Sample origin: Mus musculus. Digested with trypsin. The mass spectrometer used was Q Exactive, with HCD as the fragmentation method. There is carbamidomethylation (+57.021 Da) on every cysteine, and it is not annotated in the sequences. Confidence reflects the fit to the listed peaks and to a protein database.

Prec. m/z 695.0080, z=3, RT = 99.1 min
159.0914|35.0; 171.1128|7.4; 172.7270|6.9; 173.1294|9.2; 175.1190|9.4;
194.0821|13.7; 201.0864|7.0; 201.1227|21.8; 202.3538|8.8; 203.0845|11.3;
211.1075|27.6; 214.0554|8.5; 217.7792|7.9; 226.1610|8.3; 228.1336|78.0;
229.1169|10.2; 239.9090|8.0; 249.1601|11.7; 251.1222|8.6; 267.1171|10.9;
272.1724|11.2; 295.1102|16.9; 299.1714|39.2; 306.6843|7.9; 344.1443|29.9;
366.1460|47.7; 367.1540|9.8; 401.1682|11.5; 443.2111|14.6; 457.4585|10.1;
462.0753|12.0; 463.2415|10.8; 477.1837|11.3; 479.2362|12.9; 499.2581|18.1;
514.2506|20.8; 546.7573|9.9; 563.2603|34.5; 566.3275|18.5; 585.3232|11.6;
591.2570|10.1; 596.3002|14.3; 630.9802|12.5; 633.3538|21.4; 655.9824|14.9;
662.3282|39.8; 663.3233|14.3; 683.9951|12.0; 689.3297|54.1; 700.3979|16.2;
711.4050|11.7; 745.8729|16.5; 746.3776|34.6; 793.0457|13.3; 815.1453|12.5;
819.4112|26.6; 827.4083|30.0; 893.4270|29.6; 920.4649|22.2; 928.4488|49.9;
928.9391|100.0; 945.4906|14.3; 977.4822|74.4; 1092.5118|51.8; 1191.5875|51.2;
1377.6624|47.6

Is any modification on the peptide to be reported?
Nope.

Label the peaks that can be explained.
  228.1336 b_2+
  977.4822 y_9+
  689.3297 y_12++
  1092.5118 y_10+
  1191.5875 y_11+
  928.4488 y_16++
  366.1460 AMY internal
  1377.6624 y_12+
  299.1714 b_3+
  159.0914 imm(W)
  827.4083 y_14++
  211.1075 b_2-NH3+
  819.4112 y_7+
  920.4649 y_8+
  633.3538 y_5+
  295.1102 MY internal
  745.8729 y_13++
  596.3002 y_11++
  479.2362 AMYI internal
  203.0845 AM internal
  267.1171 MY-CO internal
  463.2415 y_3+
  546.7573 y_10++
  171.1128 GL internal

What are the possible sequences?
* VQAMYIWVDGTGEGLRCK [almost certain]
Another precursor seems to contribute: DLDVAVLVGSM[Oxidation]PR, charge 2, m/z 694.37; its peaks: y_1+ 175.1190, b_2+ 229.1169, y_2+ 272.1724, b_3+ 344.1443, b_4+ 443.2111, b_5+ 514.2506, y_5+ 563.2603, y_6+ 662.3282